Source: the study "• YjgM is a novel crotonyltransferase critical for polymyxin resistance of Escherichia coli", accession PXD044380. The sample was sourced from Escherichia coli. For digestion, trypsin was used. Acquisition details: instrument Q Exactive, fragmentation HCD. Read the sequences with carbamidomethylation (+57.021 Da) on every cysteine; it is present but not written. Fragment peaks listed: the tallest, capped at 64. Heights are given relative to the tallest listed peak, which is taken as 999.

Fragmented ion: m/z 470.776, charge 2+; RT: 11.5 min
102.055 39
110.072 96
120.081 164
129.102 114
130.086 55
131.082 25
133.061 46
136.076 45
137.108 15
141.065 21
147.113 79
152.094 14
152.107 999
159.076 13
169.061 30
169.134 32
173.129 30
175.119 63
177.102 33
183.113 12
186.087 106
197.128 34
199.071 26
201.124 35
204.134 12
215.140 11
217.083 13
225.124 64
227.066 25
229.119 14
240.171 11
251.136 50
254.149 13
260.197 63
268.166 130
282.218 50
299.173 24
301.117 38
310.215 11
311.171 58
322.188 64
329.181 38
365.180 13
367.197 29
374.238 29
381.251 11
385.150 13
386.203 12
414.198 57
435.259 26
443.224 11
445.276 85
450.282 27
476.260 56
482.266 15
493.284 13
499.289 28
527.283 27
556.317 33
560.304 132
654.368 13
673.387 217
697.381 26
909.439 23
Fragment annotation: 147.113 (y1 +K); 260.197 (y2 +L); 374.238 (y3 +N); 445.276 (y4 +A); 560.304 (y5 +D); 673.387 (y6 +L); 435.259 (y7^2 +K[+68.0262]); 268.166 (b2 +AK[+68.0262]); 381.251 (b3 +L); 129.102 (y1-18); 130.086 (y1-17); 251.136 (b2-17); 240.171 (a2); 299.173 (internal-ANL); 301.117 (internal-DAN); 414.198 (internal-LDAN)
Likeliest peptide: AK[+68.0262]LDANLK
Reliability: 99%
Formula: C42H73N11O13
Monoisotopic mass: 939.5389 Da
Share of listed intensity explained: 30%
Bond coverage: 7 of 7
Protein's organism: Escherichia coli
Stretches of unproven order: none